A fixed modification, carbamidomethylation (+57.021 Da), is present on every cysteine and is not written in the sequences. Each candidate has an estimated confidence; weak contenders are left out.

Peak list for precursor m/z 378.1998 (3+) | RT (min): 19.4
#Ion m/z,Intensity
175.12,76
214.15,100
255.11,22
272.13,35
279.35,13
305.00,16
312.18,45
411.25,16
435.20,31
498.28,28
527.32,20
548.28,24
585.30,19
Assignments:
| m/z | ion |
|---|---|
| 175.12 | y1 |
| 255.11 | b2-17 |
| 272.13 | b2 |
| 312.18 | y2 |
| 411.25 | y3 |
| 435.20 | b3 |
| 498.28 | y4 |
| 548.28 | b4 |
Suggested sequence: DRYLSSVHR
Conf.: secure, 99%
Mods: none
Formula: C48H77N17O15
Precursor mass error: -0.8 ppm
Share of listed intensity explained: 62%
Bond coverage: 7 of 8
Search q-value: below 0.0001
Residues whose order the peaks leave open: D1-R2

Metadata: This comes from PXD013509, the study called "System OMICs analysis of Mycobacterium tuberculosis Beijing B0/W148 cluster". Origin (species): Mycobacterium tuberculosis. The sample: material: cells; medium: Middlebrook 7H9 with OADC; extract: whole-cell lysate, in-gel trypsin digest. Protein digestion was performed with trypsin. What were the spectra measured on? Q Exactive.